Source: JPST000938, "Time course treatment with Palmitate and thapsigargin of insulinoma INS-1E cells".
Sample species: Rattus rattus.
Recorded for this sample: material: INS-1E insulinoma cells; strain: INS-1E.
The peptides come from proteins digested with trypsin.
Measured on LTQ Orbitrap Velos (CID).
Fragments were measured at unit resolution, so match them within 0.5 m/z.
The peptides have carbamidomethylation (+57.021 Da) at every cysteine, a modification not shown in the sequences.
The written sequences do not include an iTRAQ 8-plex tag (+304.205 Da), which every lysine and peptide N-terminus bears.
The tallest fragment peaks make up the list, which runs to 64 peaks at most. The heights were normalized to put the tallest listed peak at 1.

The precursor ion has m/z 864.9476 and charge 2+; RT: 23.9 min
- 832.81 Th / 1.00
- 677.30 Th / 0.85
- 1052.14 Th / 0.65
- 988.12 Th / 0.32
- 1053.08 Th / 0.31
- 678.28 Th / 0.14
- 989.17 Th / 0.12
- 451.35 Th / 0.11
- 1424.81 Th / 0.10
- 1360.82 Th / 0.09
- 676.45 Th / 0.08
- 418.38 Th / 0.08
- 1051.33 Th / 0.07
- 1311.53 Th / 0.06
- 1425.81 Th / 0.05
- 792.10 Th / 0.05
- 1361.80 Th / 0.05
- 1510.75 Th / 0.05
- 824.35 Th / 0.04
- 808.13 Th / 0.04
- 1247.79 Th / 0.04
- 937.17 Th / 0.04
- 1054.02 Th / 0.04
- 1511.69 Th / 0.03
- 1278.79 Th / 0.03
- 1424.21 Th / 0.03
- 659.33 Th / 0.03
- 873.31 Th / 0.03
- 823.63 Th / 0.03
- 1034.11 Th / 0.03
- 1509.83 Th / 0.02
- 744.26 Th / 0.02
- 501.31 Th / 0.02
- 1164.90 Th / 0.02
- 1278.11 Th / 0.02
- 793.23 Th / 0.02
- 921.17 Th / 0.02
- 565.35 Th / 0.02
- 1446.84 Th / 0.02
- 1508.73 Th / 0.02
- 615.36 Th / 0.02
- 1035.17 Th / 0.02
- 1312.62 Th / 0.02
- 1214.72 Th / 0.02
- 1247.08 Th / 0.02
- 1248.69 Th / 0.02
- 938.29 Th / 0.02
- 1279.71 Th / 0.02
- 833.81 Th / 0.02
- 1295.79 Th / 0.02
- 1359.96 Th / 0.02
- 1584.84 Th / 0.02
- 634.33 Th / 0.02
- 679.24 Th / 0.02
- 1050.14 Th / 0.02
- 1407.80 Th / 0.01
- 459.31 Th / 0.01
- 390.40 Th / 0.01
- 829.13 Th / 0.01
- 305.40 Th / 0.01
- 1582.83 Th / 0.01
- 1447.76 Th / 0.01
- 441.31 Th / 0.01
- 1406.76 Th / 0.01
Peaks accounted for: y1+ at 451.35; y3+ at 677.30; y8+ at 1311.53; b1+ at 418.38; b2+ at 565.35; b4+ at 808.13; b5+ at 937.17; b6+ at 1052.14; y3-H2O+ at 659.33; y3+ iso1 at 678.28; b5+ iso1 at 938.29; b6+ iso1 at 1053.08; y8+ iso1 at 1312.62
Matches: {"IM[Oxidation]NEEDPEK": "high"}
Molecular formula: C59[13C]14H121N17[15N]2O26S; Calculated mass: 1727.8861 Da; Intensity explained: 46%; Bond coverage: 6 of 8; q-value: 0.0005